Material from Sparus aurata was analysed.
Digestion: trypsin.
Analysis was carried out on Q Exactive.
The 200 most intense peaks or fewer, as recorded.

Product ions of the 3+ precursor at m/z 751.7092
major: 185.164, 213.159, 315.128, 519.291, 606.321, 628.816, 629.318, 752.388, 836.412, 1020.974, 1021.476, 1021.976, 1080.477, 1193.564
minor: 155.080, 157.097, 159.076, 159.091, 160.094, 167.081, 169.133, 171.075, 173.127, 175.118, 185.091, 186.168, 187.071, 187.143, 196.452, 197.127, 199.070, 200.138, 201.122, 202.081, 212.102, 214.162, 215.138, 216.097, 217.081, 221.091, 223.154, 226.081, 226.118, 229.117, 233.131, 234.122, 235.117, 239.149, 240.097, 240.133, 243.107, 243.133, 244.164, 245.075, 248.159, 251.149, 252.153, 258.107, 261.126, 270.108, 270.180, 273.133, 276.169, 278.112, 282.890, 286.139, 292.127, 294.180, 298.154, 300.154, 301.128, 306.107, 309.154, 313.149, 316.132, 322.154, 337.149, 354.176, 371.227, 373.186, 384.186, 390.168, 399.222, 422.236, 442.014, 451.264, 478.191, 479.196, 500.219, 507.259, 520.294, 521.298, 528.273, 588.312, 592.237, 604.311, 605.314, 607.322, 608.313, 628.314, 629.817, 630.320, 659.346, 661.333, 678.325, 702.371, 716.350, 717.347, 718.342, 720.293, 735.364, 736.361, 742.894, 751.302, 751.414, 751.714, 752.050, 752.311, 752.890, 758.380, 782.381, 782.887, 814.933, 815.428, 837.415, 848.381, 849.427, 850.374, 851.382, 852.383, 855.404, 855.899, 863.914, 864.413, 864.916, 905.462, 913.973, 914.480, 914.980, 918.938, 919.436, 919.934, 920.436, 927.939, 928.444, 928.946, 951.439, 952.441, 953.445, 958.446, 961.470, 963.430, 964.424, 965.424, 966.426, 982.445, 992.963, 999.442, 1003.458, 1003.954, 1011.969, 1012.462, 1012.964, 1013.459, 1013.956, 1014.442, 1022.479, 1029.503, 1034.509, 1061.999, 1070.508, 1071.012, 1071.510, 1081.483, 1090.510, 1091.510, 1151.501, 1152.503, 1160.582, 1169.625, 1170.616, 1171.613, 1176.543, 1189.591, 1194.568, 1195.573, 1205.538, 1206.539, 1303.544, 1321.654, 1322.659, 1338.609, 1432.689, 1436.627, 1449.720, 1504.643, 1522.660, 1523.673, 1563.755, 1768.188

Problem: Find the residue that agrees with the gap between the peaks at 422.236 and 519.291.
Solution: Observed 97.055, residue mass 97.053, matched to proline (P).

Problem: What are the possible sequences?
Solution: LVGEQYNQKLEDTESPQFK, near certain

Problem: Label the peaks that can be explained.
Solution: 157.097 (int(VG)), 159.076 (int(GE-CO)), 167.081 (int(SP-H2O)), 185.091 (int(SP)), 185.164 (a2+), 186.168 (a2+ iso1), 187.071 (int(GE)), 199.070 (int(DT-H2O)), 213.159 (b2+), 214.162 (b2+ iso1), 215.138 (int(LE-CO)), 217.081 (int(DT)), 226.118 (int(PQ)), 240.097 (int(EQ-H2O)), 243.107 (int(NQ)), 243.133 (int(LE)), 245.075 (int(ED)), 258.107 (int(EQ)), 270.180 (b3+), 276.169 (y2-H2O+), 278.112 (int(YN)), 286.139 (int(VGE)), 292.127 (int(QY)), 294.180 (y2+), 313.149 (int(SPQ)), 315.128 (int(GEQ)), 316.132 (int(GEQ) iso1), 371.227 (a4+), 373.186 (int(PQF)), 399.222 (b4+), 422.236 (y3+), 478.191 (int(GEQY)), 479.196 (int(GEQY) iso1), 519.291 (y4+), 520.294 (y4+ iso1), 521.298 (y4+ iso2), 588.312 (y5-H2O+), 606.321 (y5+), 607.322 (y5+ iso1), 661.333 (y11++), 716.350 (y12-H2O++), 735.364 (y6+), 736.361 (y6+ iso1), 782.381 (y13++), 782.887 (y13++ iso1), 836.412 (y7+), 837.415 (y7+ iso1), 855.404 (y14-NH3++), 855.899 (y14-NH3++ iso1), 863.914 (y14++), 864.413 (y14++ iso1), 864.916 (y14++ iso2), 918.938 (y15-H2O++), 919.436 (y15-NH3++), 919.934 (y15-NH3++ iso1), 920.436 (y15-NH3++ iso2), 927.939 (y15++), 928.444 (y15++ iso1), 928.946 (y15++ iso2), 951.439 (y8+), 952.441 (y8+ iso1), 953.445 (y8+ iso2), 1011.969 (y17-H2O++), 1012.462 (y17-NH3++), 1012.964 (y17-NH3++ iso1), 1013.459 (y17-NH3++ iso2), 1013.956 (y17-NH3++ iso3), 1020.974 (y17++), 1021.476 (y17++ iso1), 1021.976 (y17++ iso2), 1022.479 (y17++ iso3), 1061.999 (y18-NH3++), 1070.508 (y18++), 1071.012 (y18++ iso1), 1071.510 (y18++ iso2), 1080.477 (y9+), 1081.483 (y9+ iso1), 1176.543 (y10-NH3+), 1193.564 (y10+), 1194.568 (y10+ iso1), 1195.573 (y10+ iso2), 1321.654 (y11+), 1322.659 (y11+ iso1), 1432.689 (y12-NH3+), 1449.720 (y12+), 1563.755 (y13+)